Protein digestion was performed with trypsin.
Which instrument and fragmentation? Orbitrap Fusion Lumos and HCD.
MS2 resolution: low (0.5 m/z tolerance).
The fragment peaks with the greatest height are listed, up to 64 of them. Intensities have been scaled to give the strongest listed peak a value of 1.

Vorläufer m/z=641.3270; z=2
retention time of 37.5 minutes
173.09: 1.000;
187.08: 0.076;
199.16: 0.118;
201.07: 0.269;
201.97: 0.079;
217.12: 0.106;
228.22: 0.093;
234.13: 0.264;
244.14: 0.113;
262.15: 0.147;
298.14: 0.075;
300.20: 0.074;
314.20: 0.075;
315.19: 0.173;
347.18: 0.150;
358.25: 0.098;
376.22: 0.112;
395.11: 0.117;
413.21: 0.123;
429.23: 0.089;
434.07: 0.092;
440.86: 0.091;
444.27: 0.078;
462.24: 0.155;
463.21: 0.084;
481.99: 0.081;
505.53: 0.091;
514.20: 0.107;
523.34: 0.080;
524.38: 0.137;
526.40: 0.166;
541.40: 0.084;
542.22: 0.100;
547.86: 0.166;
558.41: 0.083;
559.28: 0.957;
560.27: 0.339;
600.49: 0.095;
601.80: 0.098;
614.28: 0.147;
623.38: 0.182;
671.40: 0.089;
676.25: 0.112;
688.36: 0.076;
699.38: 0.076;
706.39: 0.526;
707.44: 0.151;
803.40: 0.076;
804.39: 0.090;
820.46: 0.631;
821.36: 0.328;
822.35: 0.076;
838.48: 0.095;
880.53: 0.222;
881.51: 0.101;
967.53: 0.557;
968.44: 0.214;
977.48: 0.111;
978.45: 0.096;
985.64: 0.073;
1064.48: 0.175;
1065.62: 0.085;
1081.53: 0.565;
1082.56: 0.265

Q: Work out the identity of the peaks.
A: [(347.18, "y3"), (559.28, "y5"), (706.39, "y6"), (820.46, "y7"), (967.53, "y8"), (1081.53, "y9"), (201.07, "b2"), (315.19, "b3"), (688.36, "y6-H2O"), (1064.48, "y9-NH3"), (298.14, "b3-NH3"), (173.09, "a2"), (462.24, "b4 or y4"), (541.40, "y9^2 or y5-H2O"), (560.27, "y5 isotope"), (707.44, "y6 isotope"), (821.36, "y7 isotope"), (968.44, "y8 isotope"), (1065.62, "y9-NH3 isotope"), (1082.56, "y9 isotope")]

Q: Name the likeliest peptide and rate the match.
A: SLNFNFPDSLK
Confidence: firm

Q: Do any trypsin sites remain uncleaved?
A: No site was missed.